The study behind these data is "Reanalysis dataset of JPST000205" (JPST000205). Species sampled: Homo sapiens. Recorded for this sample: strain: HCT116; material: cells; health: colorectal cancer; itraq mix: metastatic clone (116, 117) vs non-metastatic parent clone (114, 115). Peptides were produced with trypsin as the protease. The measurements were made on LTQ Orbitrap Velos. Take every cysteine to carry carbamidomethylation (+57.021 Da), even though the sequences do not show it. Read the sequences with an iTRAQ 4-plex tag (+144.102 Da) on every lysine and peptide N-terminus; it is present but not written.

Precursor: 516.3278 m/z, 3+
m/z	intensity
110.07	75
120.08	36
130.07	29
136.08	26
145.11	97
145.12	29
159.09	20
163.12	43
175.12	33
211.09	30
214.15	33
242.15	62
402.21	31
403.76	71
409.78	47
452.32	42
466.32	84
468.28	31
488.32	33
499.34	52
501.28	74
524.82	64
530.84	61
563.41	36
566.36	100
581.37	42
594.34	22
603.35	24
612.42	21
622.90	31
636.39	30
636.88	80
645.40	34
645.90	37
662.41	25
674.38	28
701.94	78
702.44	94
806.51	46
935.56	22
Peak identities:
145.11,tag ion
159.09,W immonium
403.76,y4++
468.28,y5++
499.34,b3
524.82,y6++
563.41,y2
581.37,y7++
612.42,b4
636.39,y8-H2O++
636.88,y8-NH3++
645.40,y8++
645.90,y8++ isotope
806.51,y4
935.56,y5
Leading candidate: IQILEGWKK (very strong, 99%)
Modifications: only the fixed ones
Theoretical neutral mass: 1545.9608 Da
Intensity explained: 37%
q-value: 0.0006
Residues whose order the peaks leave open: G6-W7